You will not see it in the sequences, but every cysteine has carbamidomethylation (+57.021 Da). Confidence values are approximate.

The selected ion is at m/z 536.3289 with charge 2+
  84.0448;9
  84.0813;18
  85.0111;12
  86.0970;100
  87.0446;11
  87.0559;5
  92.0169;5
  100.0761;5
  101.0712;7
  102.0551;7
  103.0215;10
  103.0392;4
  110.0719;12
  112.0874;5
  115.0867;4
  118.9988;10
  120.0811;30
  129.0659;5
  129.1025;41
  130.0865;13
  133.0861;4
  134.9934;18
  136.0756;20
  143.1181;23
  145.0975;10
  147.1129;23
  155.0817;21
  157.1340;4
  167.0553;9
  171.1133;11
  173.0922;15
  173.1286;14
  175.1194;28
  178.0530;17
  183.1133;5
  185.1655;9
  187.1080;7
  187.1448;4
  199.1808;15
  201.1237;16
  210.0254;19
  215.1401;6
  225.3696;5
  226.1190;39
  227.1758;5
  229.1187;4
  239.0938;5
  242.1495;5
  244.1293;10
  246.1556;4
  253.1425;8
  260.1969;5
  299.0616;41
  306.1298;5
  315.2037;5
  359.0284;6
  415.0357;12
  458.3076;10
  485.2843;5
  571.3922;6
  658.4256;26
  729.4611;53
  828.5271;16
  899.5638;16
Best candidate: ATAVASLVLAR
Probability: 99%
Modified residues: none
Calculated mass: 1070.6448 Da
Precursor error: -1.4 ppm
Intensity explained: 40%
Measured neutral mass: 1070.643 Da
Order not shown by the fragments: A1-T2, V8-L9
Fragment assignments:
ion	m/z
L/I immonium	86.0970
y_7	729.4611
b_3-H2O	226.1190
y_1	175.1194
y_6	658.4256
b_2-H2O	155.0817
y_8	828.5271
y_9	899.5638
b_2	173.0922
b_3	244.1293
a_2	145.0975
y_4	458.3076
y_5	571.3922
R-NH3 immonium	112.0874
int(AVA)	242.1495
y_2	246.1556

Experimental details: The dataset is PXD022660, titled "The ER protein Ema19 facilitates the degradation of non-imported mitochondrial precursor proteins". The study covers Chlamydomonas reinhardtii and Saccharomyces cerevisiae. The digestion used trypsin. Mass spectrometer: Q Exactive HF. Multiply charged fragments may be listed at their singly charged m/z, since the data were charge-deconvoluted.